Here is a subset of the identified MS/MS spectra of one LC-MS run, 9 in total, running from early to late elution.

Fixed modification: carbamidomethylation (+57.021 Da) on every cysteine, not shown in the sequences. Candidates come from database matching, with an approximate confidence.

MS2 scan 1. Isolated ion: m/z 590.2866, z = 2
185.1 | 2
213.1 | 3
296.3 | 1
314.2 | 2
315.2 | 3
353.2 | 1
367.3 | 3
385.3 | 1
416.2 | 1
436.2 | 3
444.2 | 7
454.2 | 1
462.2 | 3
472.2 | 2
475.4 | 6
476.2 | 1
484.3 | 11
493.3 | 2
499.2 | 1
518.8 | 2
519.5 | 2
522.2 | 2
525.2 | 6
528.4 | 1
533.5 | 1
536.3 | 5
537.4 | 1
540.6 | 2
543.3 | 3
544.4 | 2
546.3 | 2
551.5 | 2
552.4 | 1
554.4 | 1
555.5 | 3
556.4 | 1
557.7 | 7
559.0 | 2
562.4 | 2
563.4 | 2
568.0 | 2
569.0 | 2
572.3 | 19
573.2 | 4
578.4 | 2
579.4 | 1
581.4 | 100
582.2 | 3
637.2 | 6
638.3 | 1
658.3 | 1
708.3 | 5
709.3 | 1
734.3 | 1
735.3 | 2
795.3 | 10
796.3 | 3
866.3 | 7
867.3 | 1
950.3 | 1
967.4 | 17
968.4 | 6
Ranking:
- VLTASADNTCK [99%]
Elemental formula: C47H82N14O19S; Theoretical neutral mass: 1178.5601 Da; Observed mass: 1178.559 Da
Assigned peaks:
185.1 → a2
213.1 → b2
314.2 → b3
367.3 → b4-H2O
444.2 → a5
484.3 → y9++
522.2 → y4
525.2 → b6-H2O
543.3 → b6
581.4 → parent-H2O++
637.2 → y5
638.3 → y5 isotope
708.3 → y6
709.3 → y6 isotope
795.3 → y7
796.3 → y7 isotope
866.3 → y8
867.3 → y8 isotope
967.4 → y9
968.4 → y9 isotope

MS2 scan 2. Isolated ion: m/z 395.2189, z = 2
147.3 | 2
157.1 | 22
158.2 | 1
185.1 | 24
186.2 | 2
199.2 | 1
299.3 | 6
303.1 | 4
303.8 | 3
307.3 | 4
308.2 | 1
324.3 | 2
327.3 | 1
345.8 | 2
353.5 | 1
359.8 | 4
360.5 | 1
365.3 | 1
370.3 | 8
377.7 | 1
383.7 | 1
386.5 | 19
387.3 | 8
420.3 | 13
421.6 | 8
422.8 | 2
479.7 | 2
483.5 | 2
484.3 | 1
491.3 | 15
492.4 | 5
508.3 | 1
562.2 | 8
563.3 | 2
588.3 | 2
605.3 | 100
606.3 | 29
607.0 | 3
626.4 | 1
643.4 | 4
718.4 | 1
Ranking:
- ALNALCK [99%]
Elemental formula: C33H60N10O10S; Theoretical neutral mass: 788.4215 Da; Observed mass: 788.423 Da
Assigned peaks:
157.1 → a2
185.1 → b2
299.3 → b3
303.1 → y5++
307.3 → y2
359.8 → y6++
370.3 → b4
386.5 → parent-H2O++
420.3 → y3
491.3 → y4
492.4 → y4 isotope
605.3 → y5
606.3 → y5 isotope
643.4 → b6

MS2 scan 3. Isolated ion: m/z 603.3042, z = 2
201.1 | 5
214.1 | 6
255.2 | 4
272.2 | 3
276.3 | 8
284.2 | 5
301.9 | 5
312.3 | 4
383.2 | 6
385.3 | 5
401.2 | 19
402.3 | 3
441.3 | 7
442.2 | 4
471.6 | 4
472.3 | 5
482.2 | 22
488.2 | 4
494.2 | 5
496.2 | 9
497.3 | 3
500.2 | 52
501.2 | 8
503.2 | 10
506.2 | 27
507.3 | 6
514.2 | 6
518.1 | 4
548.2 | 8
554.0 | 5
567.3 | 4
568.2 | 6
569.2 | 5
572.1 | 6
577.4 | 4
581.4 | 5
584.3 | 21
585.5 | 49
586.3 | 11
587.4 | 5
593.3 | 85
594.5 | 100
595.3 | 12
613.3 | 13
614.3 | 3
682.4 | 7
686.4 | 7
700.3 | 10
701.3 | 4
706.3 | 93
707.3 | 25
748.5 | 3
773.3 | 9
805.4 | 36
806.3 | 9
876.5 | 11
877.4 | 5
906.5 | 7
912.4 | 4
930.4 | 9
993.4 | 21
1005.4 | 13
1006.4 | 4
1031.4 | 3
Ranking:
- VTEAVLSDDTR [99%]
Elemental formula: C49H84N14O21; Theoretical neutral mass: 1204.5935 Da; Observed mass: 1204.594 Da
Assigned peaks:
201.1 → b2
276.3 → y2
383.2 → b4-H2O
401.2 → b4
402.3 → b4 isotope
482.2 → b5-H2O
488.2 → y4-H2O
500.2 → b5
501.2 → b5 isotope
503.2 → y9++
506.2 → y4
507.3 → y4 isotope
593.3 → y5
594.5 → parent-H2O++
613.3 → b6
614.3 → b6 isotope
682.4 → b7-H2O
700.3 → b7
701.3 → b7 isotope
706.3 → y6
707.3 → y6 isotope
805.4 → y7
806.3 → y7 isotope
876.5 → y8
877.4 → y8 isotope
912.4 → b9-H2O
930.4 → b9
1005.4 → y9
1006.4 → y9 isotope
1031.4 → b10

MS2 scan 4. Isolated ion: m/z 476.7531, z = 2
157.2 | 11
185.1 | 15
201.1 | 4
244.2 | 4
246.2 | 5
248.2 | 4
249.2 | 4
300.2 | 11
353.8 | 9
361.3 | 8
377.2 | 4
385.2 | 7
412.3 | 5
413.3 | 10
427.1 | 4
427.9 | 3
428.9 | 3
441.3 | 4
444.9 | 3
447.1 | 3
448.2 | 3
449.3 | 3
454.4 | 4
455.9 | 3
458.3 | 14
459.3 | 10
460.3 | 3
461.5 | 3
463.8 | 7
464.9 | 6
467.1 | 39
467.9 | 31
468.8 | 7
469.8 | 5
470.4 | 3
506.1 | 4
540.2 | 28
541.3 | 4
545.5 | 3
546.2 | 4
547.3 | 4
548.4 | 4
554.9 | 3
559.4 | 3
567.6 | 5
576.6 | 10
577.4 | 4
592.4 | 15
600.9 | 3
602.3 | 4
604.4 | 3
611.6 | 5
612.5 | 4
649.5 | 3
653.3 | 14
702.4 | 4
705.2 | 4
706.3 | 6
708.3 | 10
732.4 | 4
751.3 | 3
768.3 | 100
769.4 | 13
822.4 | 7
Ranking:
- ALDIYETK [99%]
Elemental formula: C43H69N9O15; Theoretical neutral mass: 951.4913 Da; Observed mass: 951.492 Da
Assigned peaks:
157.2 → a2
185.1 → b2
248.2 → y2
300.2 → b3
377.2 → y3
413.3 → b4
540.2 → y4
541.3 → y4 isotope
653.3 → y5
751.3 → y6-NH3
768.3 → y6
769.4 → y6 isotope

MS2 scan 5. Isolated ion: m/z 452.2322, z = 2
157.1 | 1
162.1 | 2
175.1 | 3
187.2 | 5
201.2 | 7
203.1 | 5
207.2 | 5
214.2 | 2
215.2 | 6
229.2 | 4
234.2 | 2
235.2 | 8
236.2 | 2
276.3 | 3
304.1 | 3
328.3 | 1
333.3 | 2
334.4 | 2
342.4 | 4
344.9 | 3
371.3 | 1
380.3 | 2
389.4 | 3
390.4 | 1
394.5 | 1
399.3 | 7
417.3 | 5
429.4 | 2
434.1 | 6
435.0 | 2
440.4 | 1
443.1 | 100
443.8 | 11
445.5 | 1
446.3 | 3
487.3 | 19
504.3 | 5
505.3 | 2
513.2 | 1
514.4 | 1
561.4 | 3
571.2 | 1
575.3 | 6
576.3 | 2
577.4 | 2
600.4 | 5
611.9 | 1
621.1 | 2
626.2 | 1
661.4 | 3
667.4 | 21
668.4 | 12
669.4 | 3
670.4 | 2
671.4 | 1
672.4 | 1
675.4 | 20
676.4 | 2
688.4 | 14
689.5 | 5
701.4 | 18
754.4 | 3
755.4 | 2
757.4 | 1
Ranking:
- SDTLPGWK [99%]
Elemental formula: C41H62N10O13; Theoretical neutral mass: 902.4498 Da; Observed mass: 902.450 Da
Assigned peaks:
175.1 → a2
203.1 → b2
304.1 → b3
399.3 → b4-H2O
417.3 → b4
443.1 → parent-H2O++
487.3 → y4
600.4 → y5
701.4 → y6

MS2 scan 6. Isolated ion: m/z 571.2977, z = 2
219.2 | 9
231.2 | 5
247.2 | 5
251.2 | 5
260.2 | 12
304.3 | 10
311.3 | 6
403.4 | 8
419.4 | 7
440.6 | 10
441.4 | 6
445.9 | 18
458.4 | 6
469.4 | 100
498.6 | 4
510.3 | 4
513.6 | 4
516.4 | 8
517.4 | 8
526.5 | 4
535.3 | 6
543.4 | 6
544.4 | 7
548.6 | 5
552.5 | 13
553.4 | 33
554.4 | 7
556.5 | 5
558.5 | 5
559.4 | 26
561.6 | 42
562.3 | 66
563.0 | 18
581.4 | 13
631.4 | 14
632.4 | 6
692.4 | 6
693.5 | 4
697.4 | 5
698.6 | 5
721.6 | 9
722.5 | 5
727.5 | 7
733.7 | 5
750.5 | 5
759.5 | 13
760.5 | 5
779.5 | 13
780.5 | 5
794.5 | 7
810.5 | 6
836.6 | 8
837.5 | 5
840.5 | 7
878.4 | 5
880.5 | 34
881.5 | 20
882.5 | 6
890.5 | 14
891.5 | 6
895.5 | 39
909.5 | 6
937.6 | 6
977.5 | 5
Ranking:
- FVTNVFATDK [98%]
Elemental formula: C53H80N12O16; Theoretical neutral mass: 1140.5815 Da; Observed mass: 1140.581 Da
Assigned peaks:
219.2 → a2
247.2 → b2
543.4 → b5-H2O
562.3 → parent-H2O++
581.4 → y5
779.5 → b7
780.5 → b7 isotope
794.5 → y7
880.5 → b8
881.5 → b8 isotope
895.5 → y8

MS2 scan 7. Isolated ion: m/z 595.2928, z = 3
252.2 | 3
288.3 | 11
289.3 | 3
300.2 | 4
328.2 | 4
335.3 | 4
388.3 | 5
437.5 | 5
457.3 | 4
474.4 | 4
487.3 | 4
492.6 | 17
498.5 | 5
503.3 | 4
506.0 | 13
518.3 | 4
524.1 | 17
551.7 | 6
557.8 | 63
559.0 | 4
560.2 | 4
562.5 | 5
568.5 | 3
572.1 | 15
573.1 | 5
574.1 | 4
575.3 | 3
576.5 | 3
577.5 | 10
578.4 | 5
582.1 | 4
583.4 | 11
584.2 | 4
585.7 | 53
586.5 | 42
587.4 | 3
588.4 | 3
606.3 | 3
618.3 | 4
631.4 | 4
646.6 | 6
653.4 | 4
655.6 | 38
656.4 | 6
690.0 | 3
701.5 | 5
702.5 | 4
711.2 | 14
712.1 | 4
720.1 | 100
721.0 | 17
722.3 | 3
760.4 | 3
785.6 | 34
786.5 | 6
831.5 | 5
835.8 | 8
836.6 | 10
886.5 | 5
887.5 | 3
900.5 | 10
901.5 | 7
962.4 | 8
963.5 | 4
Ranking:
- (ac)-ATMEEGLHLEKDVNR [99%]
Elemental formula: C74H122N22O27S; Theoretical neutral mass: 1782.8570 Da; Observed mass: 1782.857 Da
Assigned peaks:
503.3 → y4
506.0 → y8++
524.1 → y13+++
557.8 → y14+++
562.5 → y9++
577.5 → b10++
631.4 → y5
655.6 → y11++
720.1 → y12++
760.4 → y6
785.6 → y13++
835.8 → y14++

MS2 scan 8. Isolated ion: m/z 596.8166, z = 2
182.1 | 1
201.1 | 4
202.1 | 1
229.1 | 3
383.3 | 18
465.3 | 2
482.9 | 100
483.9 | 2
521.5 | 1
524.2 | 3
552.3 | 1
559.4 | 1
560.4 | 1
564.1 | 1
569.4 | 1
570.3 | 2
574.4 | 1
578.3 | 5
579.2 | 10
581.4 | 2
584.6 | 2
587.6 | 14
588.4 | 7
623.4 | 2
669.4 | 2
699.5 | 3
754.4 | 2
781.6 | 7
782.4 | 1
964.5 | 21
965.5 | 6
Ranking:
- DIPLMVFETK [90%]
Elemental formula: C55H89N11O16S; Theoretical neutral mass: 1191.6209 Da; Observed mass: 1191.619 Da
Assigned peaks:
201.1 → a2
229.1 → b2
482.9 → y8++
524.2 → y4
552.3 → b5-H2O
570.3 → b5
587.6 → parent-H2O++
669.4 → b6
754.4 → y6
964.5 → y8
965.5 → y8 isotope

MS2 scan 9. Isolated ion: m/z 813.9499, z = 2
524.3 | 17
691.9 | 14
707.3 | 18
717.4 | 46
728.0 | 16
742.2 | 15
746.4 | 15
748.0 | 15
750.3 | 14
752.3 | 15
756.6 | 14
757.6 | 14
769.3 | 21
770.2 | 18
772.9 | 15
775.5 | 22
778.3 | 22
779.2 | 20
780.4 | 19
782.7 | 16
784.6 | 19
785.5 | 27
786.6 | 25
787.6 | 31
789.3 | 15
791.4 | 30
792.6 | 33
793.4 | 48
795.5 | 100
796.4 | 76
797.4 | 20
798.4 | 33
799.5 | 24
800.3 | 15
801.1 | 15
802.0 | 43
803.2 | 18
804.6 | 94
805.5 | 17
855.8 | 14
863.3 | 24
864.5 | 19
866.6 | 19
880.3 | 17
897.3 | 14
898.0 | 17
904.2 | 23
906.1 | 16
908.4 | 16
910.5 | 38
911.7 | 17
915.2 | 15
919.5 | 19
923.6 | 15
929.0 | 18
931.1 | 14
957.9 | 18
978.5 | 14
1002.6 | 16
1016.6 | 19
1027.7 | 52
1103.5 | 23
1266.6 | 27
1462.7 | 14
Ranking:
- (pyro)-QVAELSSLVDQLTIK [90%]
Elemental formula: C72H123N17O25; Theoretical neutral mass: 1625.8876 Da; Observed mass: 1625.885 Da
Assigned peaks:
524.3 → b5
717.4 → y6
793.4 → b8-H2O
804.6 → parent-H2O++
910.5 → b9
911.7 → b9 isotope
1016.6 → y9
1103.5 → y10
1266.6 → b12
1462.7 → b14-H2O

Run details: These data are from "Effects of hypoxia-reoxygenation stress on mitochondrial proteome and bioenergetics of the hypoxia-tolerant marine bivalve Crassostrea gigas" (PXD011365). Material from Magallana gigas was analysed. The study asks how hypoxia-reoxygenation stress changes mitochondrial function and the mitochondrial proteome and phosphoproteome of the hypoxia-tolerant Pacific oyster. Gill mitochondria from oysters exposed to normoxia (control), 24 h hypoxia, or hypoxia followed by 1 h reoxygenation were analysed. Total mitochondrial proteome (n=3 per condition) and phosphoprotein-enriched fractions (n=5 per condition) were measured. The sample: material: gill mitochondria; extract: phosphoprotein-enriched mitochondrial proteins. Protease used: trypsin. Fragmentation mode: CID. Fragment tolerance: 0.5 m/z.